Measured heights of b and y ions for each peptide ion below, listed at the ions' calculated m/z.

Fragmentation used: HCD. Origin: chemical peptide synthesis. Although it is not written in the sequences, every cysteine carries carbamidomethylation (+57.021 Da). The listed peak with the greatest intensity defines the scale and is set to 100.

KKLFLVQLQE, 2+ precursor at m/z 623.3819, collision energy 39
148.060 100 y1
257.197 82 b2
276.119 73 y2
315.721 6 b5++
365.255 18 b6++
370.281 64 b3
389.203 24 y3
429.284 18 b7++
485.826 6 b8++
517.262 3 y4
517.350 55 b4
630.434 91 b5
729.502 97 b6
857.561 79 b7
970.645 24 b8

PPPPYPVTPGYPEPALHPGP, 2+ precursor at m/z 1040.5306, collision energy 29
173.092 13 y2
195.113 16 b2
552.282 4 b5
591.325 21 y6
649.334 6 b6
716.367 6 y14++
817.420 7 y8
846.425 6 y16++
894.951 42 y17++
905.962 19 b17++
943.478 100 y18++
946.503 11 b9
954.488 32 b18++
992.004 62 y19++
1134.558 18 y11
1166.588 6 b11
1263.641 20 b12
1392.683 6 b13
1431.727 13 y14
1489.736 14 b14
1673.857 5 b16
1691.843 6 y16
1788.896 7 y17
1885.948 8 y18

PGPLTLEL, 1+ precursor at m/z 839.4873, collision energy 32
155.081 51 b2
252.134 41 b3
365.218 100 b4
466.266 50 b5
579.350 35 b6
685.413 42 y6
708.393 63 b7

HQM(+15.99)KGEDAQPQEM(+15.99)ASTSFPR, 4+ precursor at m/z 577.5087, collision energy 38
175.119 42 y1
266.125 25 b2
272.172 44 y2
364.163 17 b6++
413.160 15 b3
419.240 31 y3
421.677 14 b7++
457.195 28 b8++
506.272 85 y4
521.225 90 b9++
569.751 15 b10++
607.320 90 y5
633.780 16 b11++
694.352 100 y6
698.302 19 b12++
727.319 18 b6
765.389 86 y7
842.346 5 b7
912.424 6 y8
913.383 16 b8
1041.442 42 b9

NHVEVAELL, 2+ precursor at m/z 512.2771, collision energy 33
132.102 50 y1
245.186 30 y2
252.109 44 b2
325.666 3 b6++
351.178 36 b3
480.220 43 b4
579.289 57 b5
650.326 59 b6
779.368 100 b7
892.452 10 b8

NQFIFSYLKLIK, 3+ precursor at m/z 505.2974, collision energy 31
147.113 68 y1
243.109 84 b2
260.197 30 y2
307.734 9 y5++
373.281 34 y3
389.265 17 y6++
390.177 25 b3
432.781 48 y7++
501.376 36 y4
503.261 12 b4
562.858 87 y9++
614.460 47 y5
636.392 50 y10++
700.421 9 y11++
777.523 33 y6
864.555 100 y7
1011.624 91 y8

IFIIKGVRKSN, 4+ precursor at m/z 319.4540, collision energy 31
133.061 6 y1
220.093 3 y2
261.160 23 b2
302.182 1 y5++
330.693 12 y6++
338.885 2 y9+++
348.188 3 y3
387.908 7 y10+++
394.741 80 y7++
451.283 58 y8++
504.289 4 y4
507.825 17 y9++
603.357 6 y5
660.379 100 y6
788.474 43 y7
901.558 2 y8

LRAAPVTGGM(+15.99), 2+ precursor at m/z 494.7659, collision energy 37
166.053 100 y1
223.075 55 y2
255.163 9 b5++
270.192 8 b2
280.096 25 y3
341.230 7 b3
381.144 14 y4
412.267 29 b4
509.319 6 b5
577.265 4 y6
608.388 33 b6
709.436 17 b7
766.457 18 b8
823.478 26 b9

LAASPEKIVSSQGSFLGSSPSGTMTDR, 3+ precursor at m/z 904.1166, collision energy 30
175.119 16 y1
185.128 19 b2
256.166 10 b3
290.146 1 y2
343.198 13 b4
391.194 4 y3
432.698 15 y8++
476.214 4 y9++
522.234 5 y4
569.293 3 b6
604.782 4 y12++
606.335 3 b12++
623.282 4 y5
634.846 7 b13++
678.362 6 b14++
680.303 9 y6
697.388 4 b7
751.896 2 b15++
767.335 8 y7
810.472 12 b8
864.388 91 y8
909.540 22 b9
951.420 28 y9
996.572 9 b10
1038.452 32 y10
1083.604 6 b11
1095.474 100 y11
1160.578 3 b24++
1184.576 2 y23++
1208.558 27 y12
1211.663 5 b12
1268.684 3 b13
1442.658 1 y14
1499.679 3 y15
1502.785 3 b15

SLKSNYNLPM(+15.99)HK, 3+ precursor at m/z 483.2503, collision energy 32
147.113 6 y1
201.123 8 b2
264.634 10 y4++
284.172 34 y2
321.176 1 y5++
329.218 2 b3
347.182 2 b6++
404.203 4 b7++
416.250 4 b4
431.207 9 y3
459.729 1 y7++
460.745 1 b8++
528.260 100 y4
530.293 23 b5
560.266 4 y9++
624.314 8 y10++
641.344 14 y5
651.319 2 b11++
693.357 25 b6
755.387 7 y6
807.400 20 b7
920.484 2 b8
1119.525 2 y9

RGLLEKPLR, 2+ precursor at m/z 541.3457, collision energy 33
175.119 100 y1
288.203 7 y2
327.214 3 b3
385.256 14 y3
397.748 5 b7++
440.298 12 b4
454.290 9 b8++
463.295 11 y8++
513.351 64 y4
569.341 53 b5
642.393 8 y5
697.436 25 b6
755.477 7 y6
868.561 5 y7
907.572 37 b8
925.583 39 y8

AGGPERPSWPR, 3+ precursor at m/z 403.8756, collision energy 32
129.066 12 b2
175.119 10 y1
186.087 2 b3
272.172 8 y2
321.672 1 y5++
399.722 13 y6++
458.251 2 y3
464.243 23 y7++
512.770 26 y8++
541.281 41 y9++
545.283 2 y4
569.791 100 y10++
642.336 20 y5